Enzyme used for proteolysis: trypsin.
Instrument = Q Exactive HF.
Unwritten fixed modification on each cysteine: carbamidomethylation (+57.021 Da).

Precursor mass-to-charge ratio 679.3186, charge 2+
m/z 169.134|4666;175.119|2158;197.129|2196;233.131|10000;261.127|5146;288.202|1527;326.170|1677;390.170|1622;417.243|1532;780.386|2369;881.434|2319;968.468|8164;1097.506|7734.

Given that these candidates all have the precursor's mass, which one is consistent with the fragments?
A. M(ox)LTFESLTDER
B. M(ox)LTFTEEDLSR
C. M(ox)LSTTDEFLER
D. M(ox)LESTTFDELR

D, i.e. M(ox)LESTTFDELR.

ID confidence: near certain, 99%
Ion assignments:
175.119  y1
197.129  b2-64
233.131  a2
261.127  b2
288.202  y2
326.170  b3-64
390.170  b3
417.243  y3
780.386  y6
881.434  y7
968.468  y8
1097.506  y9